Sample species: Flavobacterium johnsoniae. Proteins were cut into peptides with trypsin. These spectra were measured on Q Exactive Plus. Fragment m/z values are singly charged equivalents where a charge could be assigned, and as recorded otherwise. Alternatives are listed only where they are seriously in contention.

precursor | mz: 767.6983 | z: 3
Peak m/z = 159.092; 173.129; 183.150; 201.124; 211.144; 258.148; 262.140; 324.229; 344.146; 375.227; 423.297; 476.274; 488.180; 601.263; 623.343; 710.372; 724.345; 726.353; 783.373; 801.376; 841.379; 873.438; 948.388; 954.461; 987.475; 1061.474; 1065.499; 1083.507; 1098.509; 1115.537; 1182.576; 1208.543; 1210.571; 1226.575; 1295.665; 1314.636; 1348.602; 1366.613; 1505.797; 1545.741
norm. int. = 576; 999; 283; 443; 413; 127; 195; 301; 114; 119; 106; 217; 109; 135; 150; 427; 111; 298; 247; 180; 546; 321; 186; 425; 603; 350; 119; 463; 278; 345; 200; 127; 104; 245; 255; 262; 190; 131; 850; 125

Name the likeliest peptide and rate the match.
TVLDDWAWAQQNYSFTIDK
ID confidence: 99%

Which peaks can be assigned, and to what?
{"y2+": 262.14, "y3+": 375.23, "y4+": 476.27, "y5+": 623.34, "y6+": 710.37, "y7+": 873.44, "y9+": 1115.54, "b2+": 201.12, "b7+": 801.38, "b8+": 987.48, "b11+": 1314.64, "y9-NH3+": 1098.51, "y10-NH3+": 1226.58, "b7-H2O+": 783.37, "a2+": 173.13, "int(LDD)": 344.15, "int(DDWA)": 488.18, "Imm-W": 159.09}

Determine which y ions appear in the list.
y2, y3, y4, y5, y6, y7 and y9.

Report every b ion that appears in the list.
b2, b7, b8 and b11.

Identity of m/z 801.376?
The ion observed at m/z 801.376 is b7+. It represents the first 7 residues (TVLDDWA), charge 1+.

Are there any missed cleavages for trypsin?
Missed sites: 0.